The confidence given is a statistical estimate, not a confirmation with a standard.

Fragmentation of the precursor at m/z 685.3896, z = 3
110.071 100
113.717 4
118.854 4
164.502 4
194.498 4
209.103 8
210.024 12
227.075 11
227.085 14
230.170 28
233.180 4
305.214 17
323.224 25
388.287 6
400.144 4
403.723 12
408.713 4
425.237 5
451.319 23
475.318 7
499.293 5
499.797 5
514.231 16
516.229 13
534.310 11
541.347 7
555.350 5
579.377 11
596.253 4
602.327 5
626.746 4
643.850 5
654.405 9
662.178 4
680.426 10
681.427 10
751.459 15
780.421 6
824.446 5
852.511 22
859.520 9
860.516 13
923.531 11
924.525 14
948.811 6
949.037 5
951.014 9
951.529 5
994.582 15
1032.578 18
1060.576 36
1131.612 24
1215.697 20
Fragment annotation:
ion	m/z
y1	451.319
y2	579.377
y3	680.426
y4	751.459
y5	852.511
y7	994.582
b2	475.318
b5	824.446
b7	1060.576
b8	1131.612
b6-CH4SO	859.520
a7	1032.578
HA internal	209.103
imm. H	110.071
whole tag	305.214
Putative peptide: (+304.21)-GLM(+15.99)TTVHAATATQK(+304.21) (99%)
Mods: a TMTpro tag on the N-terminus, oxidation on M3 and a TMTpro tag on K14
Formula: C76[13C]14H154N20[15N]4O27S
Cleavages seen: 9 of 13

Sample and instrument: Digested with trypsin. Instrument used: Orbitrap Exploris 480. These are deconvoluted peaks, so an ion of higher charge, the precursor included, can appear at its 1+ m/z.